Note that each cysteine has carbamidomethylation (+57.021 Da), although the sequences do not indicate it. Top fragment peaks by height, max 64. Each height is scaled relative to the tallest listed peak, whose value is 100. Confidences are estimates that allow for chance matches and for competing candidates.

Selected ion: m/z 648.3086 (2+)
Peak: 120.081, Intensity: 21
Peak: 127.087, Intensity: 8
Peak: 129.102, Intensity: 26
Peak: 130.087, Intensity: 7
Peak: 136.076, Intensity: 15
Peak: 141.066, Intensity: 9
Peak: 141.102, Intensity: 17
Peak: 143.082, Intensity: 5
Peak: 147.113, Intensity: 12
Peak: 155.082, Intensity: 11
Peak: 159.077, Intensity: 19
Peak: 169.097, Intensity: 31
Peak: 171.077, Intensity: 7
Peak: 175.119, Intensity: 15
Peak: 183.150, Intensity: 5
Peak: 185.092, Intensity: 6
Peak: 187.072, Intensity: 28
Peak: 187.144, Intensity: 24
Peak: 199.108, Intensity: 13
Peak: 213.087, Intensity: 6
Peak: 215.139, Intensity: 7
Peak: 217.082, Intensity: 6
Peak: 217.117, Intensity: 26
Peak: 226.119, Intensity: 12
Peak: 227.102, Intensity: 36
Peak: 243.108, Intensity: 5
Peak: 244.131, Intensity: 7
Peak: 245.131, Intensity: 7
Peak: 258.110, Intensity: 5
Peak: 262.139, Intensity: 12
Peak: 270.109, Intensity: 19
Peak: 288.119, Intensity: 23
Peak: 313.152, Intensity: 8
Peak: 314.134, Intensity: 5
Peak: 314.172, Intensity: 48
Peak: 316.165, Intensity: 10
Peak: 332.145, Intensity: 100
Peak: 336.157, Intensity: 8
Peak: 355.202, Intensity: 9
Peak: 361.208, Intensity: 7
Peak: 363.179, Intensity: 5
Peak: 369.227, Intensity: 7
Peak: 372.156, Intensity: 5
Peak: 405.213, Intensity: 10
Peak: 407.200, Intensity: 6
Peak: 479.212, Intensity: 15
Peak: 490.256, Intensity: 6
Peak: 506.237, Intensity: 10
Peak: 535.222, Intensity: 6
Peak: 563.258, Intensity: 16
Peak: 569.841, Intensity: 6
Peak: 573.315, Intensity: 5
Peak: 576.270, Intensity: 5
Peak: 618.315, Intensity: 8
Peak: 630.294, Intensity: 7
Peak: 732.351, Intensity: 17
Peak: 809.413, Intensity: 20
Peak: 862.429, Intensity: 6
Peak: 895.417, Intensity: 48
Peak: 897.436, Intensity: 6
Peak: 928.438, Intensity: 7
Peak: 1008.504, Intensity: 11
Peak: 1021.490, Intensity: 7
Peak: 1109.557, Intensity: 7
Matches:
1. GETIYNQEVDK - very strong
Chemical formula: C55H86N14O22 | Calculated mass: 1294.6041 Da | Error: -1.1 ppm | Explained intensity: 30%
Ions assigned: y1 at 147.113, y2 at 262.139, y3 at 361.208, y4 at 490.256, y5 at 618.315, y6 at 732.351, y7 at 895.417, y8 at 1008.504, y9 at 1109.557, b2 at 187.072, b3 at 288.119, y1-H2O at 129.102, y1-NH3 at 130.087, y2-H2O at 244.131, b3-H2O at 270.109, a2 at 159.077, Imm-Y at 136.076

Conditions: In terms of species, the sample is from Sporothrix sp. EVs lyophilized, bead-lysed in 8 M urea, reduced (DTT), alkylated (iodoacetamide), trypsin-digested, stage-tip desalted; nanoLC C18 90-min gradient on Orbitrap Exploris 480, DDA with HCD. Proteins were proteolysed with trypsin. Instrument: Orbitrap Exploris 480; fragmentation: HCD.